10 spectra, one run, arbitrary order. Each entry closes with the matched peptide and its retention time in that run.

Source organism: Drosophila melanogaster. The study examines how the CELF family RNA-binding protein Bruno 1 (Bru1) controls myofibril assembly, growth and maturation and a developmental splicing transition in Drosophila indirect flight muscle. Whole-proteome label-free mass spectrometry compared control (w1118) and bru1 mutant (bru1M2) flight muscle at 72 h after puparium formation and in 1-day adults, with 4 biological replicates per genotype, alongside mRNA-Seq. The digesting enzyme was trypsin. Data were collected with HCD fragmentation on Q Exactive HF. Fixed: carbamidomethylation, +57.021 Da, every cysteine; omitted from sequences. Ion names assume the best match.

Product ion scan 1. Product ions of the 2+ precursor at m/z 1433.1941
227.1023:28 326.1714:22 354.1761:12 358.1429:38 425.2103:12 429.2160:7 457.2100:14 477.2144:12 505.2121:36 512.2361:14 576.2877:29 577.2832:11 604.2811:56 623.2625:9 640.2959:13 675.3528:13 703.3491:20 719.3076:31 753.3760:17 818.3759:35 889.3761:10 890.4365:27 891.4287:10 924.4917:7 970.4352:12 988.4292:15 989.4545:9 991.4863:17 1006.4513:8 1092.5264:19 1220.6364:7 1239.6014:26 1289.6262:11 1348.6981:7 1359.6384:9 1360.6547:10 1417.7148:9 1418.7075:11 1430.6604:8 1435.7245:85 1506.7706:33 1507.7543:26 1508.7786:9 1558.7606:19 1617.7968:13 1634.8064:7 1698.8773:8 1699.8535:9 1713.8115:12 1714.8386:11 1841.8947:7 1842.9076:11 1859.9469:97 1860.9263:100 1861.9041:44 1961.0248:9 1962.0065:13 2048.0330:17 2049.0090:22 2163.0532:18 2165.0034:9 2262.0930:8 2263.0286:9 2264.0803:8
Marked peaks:
y3	425.2103
y4	512.2361
y5	640.2959
y6	753.3760
y7	890.4365
y8	991.4863
y9	1092.5264
y10	1239.6014
y12	1435.7245
y13	1506.7706
y14	1634.8064
y16	1859.9469
y18	2048.0330
y19	2163.0532
y20	2262.0930
b3	326.1714
b4	457.2100
b5	604.2811
b6	703.3491
b7	818.3759
b9	1006.4513
b12	1359.6384
b13	1430.6604
y5-NH3	623.2625
y12-H2O	1417.7148
y12-NH3	1418.7075
y14-NH3	1617.7968
y16-H2O	1841.8947
y16-NH3	1842.9076
b9-H2O	988.4292
a4	429.2160
a5	576.2877
a6	675.3528
int. PE	227.1023
int. PQQ	354.1761
int. PEM	358.1429
int. PEMF	505.2121
int. PEMFVD	719.3076
Shortlist:
  VPEMFVDSTPQQAPVFTTHLQSYDK - 0.99
Elution time: 62.8 minutes

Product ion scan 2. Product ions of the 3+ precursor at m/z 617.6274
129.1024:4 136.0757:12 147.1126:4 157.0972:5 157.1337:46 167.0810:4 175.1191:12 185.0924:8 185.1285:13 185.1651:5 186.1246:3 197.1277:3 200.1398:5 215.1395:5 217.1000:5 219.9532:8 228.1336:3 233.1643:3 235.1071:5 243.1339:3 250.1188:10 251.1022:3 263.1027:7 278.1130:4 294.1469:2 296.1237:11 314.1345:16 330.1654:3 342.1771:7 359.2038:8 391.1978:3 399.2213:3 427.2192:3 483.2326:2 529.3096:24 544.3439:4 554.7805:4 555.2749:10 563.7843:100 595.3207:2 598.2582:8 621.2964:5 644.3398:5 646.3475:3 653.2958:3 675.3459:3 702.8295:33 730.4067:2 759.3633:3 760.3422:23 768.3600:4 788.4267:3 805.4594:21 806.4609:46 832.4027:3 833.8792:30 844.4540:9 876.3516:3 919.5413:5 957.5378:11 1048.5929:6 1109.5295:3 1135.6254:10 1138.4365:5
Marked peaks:
y1	175.1191
y3	359.2038
y5	529.3096
y6	644.3398
y7	759.3633
y10++	563.7843
y11++	621.2964
y12++	702.8295
y13++	760.3422
y14++	833.8792
b2	185.1285
y3-NH3	342.1771
y4-NH3++	228.1336
y10-NH3	1109.5295
y10-H2O++	554.7805
y10-NH3++	555.2749
a2	157.1337
int. PS-CO	157.0972
int. PS-H2O	167.0810
int. PS	185.0924
int. FD-CO	235.1071
int. FD	263.1027
int. DPNR	483.2326
int. PNRDD	598.2582
immonium Y	136.0757
Shortlist:
  ALFDYDPNRDDGLPSR - 0.99
Elution time: 54.4 minutes

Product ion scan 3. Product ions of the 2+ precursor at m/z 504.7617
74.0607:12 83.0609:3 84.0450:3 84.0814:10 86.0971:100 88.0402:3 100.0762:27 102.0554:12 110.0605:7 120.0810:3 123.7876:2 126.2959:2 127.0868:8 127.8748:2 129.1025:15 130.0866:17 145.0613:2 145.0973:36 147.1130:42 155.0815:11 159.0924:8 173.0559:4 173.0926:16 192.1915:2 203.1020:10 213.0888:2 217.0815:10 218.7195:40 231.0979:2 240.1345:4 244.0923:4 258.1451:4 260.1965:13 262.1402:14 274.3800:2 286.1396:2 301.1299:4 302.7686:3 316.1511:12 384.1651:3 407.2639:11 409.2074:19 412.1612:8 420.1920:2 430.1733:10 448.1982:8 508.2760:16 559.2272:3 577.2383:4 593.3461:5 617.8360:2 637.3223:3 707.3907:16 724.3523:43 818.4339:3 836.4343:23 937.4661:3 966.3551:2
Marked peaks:
y1	147.1130
y2	260.1965
y3	407.2639
y4	593.3461
y5	707.3907
y6	836.4343
y7	937.4661
b2	173.0926
y1-H2O	129.1025
y1-NH3	130.0866
y6-H2O	818.4339
b2-H2O	155.0815
a2	145.0973
int. TE-CO	203.1020
int. TE-H2O	213.0888
int. TE	231.0979
int. EN	244.0923
int. NW	301.1299
int. ENW-H2O	412.1612
int. ENW	430.1733
int. NWF	448.1982
int. ENWF	577.2383
immonium T	74.0607
immonium E-H2O	84.0450
immonium K-NH3	84.0814
immonium L/I	86.0971
immonium E	102.0554
immonium F	120.0810
immonium W	159.0924
Shortlist:
  ATENWFIK - 0.99
Probably mixed in: DGISEVFDK/2 at m/z 505.24, with b2 173.0559, y2 262.1402, b3 286.1396, y3 409.2074, y4 508.2760, y5 637.3223, y6 724.3523
Elution time: 50.5 minutes

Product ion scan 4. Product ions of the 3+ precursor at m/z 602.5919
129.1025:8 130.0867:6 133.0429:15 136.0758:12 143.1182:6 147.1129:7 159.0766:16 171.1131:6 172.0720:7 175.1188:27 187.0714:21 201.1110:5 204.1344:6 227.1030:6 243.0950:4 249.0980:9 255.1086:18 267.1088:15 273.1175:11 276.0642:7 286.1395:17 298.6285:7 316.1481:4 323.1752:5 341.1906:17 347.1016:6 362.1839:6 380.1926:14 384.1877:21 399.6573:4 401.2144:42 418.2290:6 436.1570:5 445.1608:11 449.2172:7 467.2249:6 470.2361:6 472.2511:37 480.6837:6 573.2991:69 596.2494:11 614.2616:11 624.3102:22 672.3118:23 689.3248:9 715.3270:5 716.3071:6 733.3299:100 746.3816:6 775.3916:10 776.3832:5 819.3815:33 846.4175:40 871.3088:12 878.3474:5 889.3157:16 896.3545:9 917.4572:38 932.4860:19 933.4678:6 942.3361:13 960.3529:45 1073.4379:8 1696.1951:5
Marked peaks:
y1	175.1188
y3	401.2144
y3++	201.1110
y4	472.2511
y5	573.2991
y6	733.3299
y7	846.4175
y8	917.4572
b2	267.1088
b3	380.1926
b4	467.2249
b5	614.2616
b7	889.3157
b7++	445.1608
b8	960.3529
b8++	480.6837
b9	1073.4379
y3-NH3	384.1877
y6-NH3	716.3071
b2-H2O	249.0980
b3-H2O	362.1839
b4-H2O	449.2172
b5-H2O	596.2494
b5-H2O++	298.6285
b7-H2O	871.3088
b7-H2O++	436.1570
b8-CH4SO	896.3545
b8-H2O	942.3361
int. DA-CO	159.0766
int. DA	187.0714
int. PE	227.1030
int. CD	276.0642
int. CDA	347.1016
immonium C(cam)	133.0429
Shortlist:
  EHLSM[Oxidation]CDALCTAPER - 0.99
Elution time: 39.0 minutes

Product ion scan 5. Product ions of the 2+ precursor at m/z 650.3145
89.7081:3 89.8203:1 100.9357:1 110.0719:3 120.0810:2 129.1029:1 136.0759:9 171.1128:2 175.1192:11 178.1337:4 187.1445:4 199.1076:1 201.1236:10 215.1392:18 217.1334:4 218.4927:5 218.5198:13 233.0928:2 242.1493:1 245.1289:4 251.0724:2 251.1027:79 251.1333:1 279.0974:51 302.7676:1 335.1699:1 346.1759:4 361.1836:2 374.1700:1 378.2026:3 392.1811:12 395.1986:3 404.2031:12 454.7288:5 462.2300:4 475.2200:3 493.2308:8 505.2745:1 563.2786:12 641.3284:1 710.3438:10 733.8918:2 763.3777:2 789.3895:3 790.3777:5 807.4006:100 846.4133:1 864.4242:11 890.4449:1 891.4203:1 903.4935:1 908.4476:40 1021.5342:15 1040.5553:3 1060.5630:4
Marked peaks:
y1	175.1192
y3	361.1836
y4	462.2300
y5	563.2786
y6	710.3438
y7	807.4006
y7++	404.2031
y8	908.4476
y8++	454.7288
y9	1021.5342
b2	279.0974
b3	392.1811
b4	493.2308
y7-H2O	789.3895
y7-NH3	790.3777
y7-H2O++	395.1986
y8-H2O	890.4449
y8-NH3	891.4203
b3-H2O	374.1700
b4-H2O	475.2200
a2	251.1027
int. TP-CO	171.1128
int. IT-CO	187.1445
int. TP	199.1076
int. IT	215.1392
int. PF-CO	217.1334
int. PF	245.1289
int. TPF	346.1759
int. YIT	378.2026
immonium F	120.0810
immonium Y	136.0759
Shortlist:
  DYITPFTTGER - 0.99
Elution time: 54.0 minutes

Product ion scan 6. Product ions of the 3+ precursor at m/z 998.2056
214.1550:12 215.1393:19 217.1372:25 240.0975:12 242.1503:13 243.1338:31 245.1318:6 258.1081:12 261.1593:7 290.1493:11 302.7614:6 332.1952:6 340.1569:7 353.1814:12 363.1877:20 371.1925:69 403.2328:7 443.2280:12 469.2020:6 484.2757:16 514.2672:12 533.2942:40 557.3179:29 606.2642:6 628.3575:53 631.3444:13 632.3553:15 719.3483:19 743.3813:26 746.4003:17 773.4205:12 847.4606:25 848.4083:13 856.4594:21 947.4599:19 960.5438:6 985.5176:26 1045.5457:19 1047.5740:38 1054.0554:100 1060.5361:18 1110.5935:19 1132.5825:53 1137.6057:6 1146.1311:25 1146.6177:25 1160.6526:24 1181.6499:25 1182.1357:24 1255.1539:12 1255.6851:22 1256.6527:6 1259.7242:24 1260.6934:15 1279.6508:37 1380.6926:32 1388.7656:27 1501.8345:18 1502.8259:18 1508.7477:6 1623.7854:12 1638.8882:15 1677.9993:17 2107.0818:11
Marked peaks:
y3	363.1877
y5	533.2942
y6	632.3553
y7	746.4003
y8	847.4606
y9	960.5438
y10	1047.5740
y11	1160.6526
y12	1259.7242
y13	1388.7656
y14	1501.8345
y15	1638.8882
y19	2107.0818
y19++	1054.0554
y20++	1110.5935
y21++	1146.1311
y22++	1181.6499
y23++	1255.1539
b2	243.1338
b3	371.1925
b4	484.2757
b5	631.3444
b7	773.4205
y19-NH3++	1045.5457
y21-NH3++	1137.6057
b3-H2O	353.1814
a2	215.1393
int. QL-CO	214.1550
int. EQ-H2O	240.0975
int. QL	242.1503
int. EQ	258.1081
int. LF	261.1593
int. FAA	290.1493
int. LFA	332.1952
int. LFAA	403.2328
int. PQNE	469.2020
int. PQNEH	606.2642
int. PQNEHL	719.3483
y14 M+1	1502.8259
Shortlist:
  LEQLFAALPQNEHLEVLSLTNVGLTDK - 0.99
Elution time: 76.6 minutes

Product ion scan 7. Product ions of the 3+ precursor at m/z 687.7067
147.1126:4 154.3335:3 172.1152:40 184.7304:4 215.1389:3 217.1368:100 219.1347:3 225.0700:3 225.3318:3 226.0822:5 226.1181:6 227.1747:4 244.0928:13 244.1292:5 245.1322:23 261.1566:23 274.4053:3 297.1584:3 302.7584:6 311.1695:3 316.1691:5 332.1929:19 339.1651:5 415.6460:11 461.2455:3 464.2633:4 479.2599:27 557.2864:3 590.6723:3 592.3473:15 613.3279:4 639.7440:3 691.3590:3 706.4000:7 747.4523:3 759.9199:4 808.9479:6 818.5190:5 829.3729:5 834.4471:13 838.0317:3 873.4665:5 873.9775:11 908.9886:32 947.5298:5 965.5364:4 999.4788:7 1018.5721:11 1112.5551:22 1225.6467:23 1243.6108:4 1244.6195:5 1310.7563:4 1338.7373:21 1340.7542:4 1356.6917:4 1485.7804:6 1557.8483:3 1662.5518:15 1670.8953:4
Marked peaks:
y1	147.1126
y2	261.1566
y3	332.1929
y4	479.2599
y5	592.3473
y7	818.5190
y14++	808.9479
y15++	873.4665
y16++	908.9886
y17++	965.5364
b2	245.1322
b3	316.1691
b11	1243.6108
b12	1356.6917
y2-NH3	244.1292
a2	217.1368
int. LL	227.1747
b11 M+1	1244.6195
Shortlist:
  MLAEDELRDAVLLIFANK - 0.99
Elution time: 88.2 minutes

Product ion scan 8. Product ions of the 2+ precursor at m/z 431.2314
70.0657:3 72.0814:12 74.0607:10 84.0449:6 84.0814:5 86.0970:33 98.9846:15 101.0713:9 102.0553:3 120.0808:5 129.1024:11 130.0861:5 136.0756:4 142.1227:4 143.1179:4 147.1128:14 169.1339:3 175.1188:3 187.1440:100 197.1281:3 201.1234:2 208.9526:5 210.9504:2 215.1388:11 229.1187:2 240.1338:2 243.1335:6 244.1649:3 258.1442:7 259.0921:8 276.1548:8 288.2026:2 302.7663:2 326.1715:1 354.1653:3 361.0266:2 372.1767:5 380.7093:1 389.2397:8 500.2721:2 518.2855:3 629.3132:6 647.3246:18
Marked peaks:
y1	147.1128
y2	276.1548
y3	389.2397
y4	518.2855
y5	647.3246
y6++	380.7093
b2	215.1388
y1-H2O	129.1024
y1-NH3	130.0861
y2-H2O	258.1442
y4-H2O	500.2721
y5-H2O	629.3132
b2-H2O	197.1281
b3-H2O	326.1715
a1	74.0607
a2	187.1440
int. IE	243.1335
int. EE	259.0921
int. IEE-H2O	354.1653
int. IEE	372.1767
immonium E-H2O	84.0449
immonium K-NH3	84.0814
immonium L/I	86.0970
immonium E	102.0553
Shortlist:
  TIEELEK - 0.99
Elution time: 33.6 minutes

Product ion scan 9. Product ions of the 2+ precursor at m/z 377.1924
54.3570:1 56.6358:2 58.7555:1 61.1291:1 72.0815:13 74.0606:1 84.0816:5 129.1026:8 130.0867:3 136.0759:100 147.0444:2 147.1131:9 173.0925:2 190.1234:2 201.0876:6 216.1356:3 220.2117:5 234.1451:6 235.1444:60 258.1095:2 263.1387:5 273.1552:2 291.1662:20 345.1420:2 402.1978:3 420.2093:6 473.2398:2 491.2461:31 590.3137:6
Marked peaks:
y1	147.1131
y2	234.1451
y3	291.1662
y4	420.2093
y5	491.2461
y6	590.3137
b2	263.1387
y1-H2O	129.1026
y1-NH3	130.0867
y2-H2O	216.1356
y3-H2O	273.1552
y4-H2O	402.1978
y5-H2O	473.2398
a2	235.1444
int. AE-CO	173.0925
int. AE	201.0876
int. AEG	258.1095
int. AEGS	345.1420
immonium V	72.0815
immonium K-NH3	84.0816
immonium Y	136.0759
Shortlist:
  YVAEGSK - 0.99
Elution time: 19.0 minutes

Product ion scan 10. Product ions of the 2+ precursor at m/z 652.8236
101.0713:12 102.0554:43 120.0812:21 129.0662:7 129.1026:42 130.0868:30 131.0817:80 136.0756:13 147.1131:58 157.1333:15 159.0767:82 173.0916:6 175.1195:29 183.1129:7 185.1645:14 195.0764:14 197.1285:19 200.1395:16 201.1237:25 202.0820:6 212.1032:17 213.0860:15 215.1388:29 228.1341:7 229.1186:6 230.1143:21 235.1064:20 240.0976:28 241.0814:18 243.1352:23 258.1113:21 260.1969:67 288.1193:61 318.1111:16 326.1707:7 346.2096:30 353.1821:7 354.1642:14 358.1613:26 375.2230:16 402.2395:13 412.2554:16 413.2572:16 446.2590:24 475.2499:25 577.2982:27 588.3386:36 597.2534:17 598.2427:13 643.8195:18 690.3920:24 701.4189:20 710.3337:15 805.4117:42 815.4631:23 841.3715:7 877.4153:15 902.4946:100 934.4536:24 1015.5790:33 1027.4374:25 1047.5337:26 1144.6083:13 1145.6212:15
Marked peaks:
y1	147.1131
y2	260.1969
y3	375.2230
y4	446.2590
y5	577.2982
y6	690.3920
y7	805.4117
y8	934.4536
y9	1047.5337
b2	258.1113
y1-H2O	129.1026
y1-NH3	130.0868
b2-H2O	240.0976
b2-NH3	241.0814
b3-H2O	353.1821
b3-NH3	354.1642
b5-H2O	597.2534
b5-NH3	598.2427
b6-H2O	710.3337
b7-H2O	841.3715
b9-H2O	1027.4374
a1	101.0713
a2	230.1143
precursor-H2O++	643.8195
int. MAD	318.1111
int. LED	358.1613
immonium E	102.0554
Shortlist:
  QELEDLMADIK - 0.99
Elution time: 63.4 minutes